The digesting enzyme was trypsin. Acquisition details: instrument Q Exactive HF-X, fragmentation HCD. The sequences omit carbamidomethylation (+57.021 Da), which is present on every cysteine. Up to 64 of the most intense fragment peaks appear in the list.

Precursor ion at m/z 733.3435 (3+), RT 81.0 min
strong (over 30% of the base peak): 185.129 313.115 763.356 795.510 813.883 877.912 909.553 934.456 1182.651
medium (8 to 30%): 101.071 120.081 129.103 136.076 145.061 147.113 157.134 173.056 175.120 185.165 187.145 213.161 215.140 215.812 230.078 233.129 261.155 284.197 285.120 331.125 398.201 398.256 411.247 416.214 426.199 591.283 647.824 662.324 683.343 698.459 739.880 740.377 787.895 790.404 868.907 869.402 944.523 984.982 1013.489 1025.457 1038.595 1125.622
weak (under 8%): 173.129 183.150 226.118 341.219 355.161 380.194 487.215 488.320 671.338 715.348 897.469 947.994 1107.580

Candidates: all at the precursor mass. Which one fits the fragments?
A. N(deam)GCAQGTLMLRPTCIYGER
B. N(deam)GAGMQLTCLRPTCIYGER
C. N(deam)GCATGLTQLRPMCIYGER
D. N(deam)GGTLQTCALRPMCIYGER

Choose D, N(deam)GGTLQTCALRPMCIYGER.

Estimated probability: 98%
What each peak is: y14++ (877.912) | y13++ (813.883) | y15++ (934.456) | internal-AL (185.129) | y12++ (763.356) | b4-H2O+ (313.115) | y14-NH3++ (869.402) | b4+ (331.125) | immonium Y (136.076) | y1+ (175.120) | b5-H2O+ (426.199) | internal-AL-CO (157.134) | y9++ (591.283) | y11++ (683.343) | b3+ (230.078) | y17++ (1013.489) | b2+ (173.056) | y8+ (1025.457) | internal-TL-CO (187.145) | y14-H2O++ (868.907) | a2+ (145.061) | y16++ (984.982) | immonium Q (101.071) | y10++ (647.824) | internal-TL (215.140)